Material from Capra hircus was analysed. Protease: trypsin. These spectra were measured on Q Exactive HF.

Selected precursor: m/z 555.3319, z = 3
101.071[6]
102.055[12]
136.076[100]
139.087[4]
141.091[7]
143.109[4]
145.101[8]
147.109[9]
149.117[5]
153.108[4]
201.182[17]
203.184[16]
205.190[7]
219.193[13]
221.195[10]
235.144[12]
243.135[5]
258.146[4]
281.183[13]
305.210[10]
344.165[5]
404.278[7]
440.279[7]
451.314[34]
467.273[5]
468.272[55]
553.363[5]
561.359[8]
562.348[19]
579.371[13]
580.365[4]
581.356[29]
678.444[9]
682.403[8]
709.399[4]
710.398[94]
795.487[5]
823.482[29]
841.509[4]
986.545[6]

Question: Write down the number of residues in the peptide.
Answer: Residues: 8.

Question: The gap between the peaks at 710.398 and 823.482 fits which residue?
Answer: The spacing comes out at 113.084. That corresponds to leucine or isoleucine (L/I), residue mass 113.084.

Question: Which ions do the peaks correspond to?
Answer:
m/z 101.071: Imm-Q
m/z 102.055: Imm-E
m/z 136.076: Imm-Y
m/z 305.210: tag ion
m/z 440.279: a1
m/z 451.314: y1
m/z 468.272: b1
m/z 553.363: a2
m/z 561.359: y2-18
m/z 562.348: y2-17
m/z 579.371: y2
m/z 581.356: b2
m/z 678.444: y3
m/z 682.403: a3
m/z 710.398: b3
m/z 795.487: a4
m/z 823.482: b4
m/z 841.509: y4
m/z 986.545: b5

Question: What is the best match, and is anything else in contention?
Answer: [+304.2054]-YIEIYVQK[+304.2054]
Estimated confidence: 0.99

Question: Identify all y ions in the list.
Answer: y1, y2, y3 and y4.

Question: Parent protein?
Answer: Clathrin heavy chain (CLTC, A0A452G538), residues 799 to 806 (not unique: other genes encoding it, 4).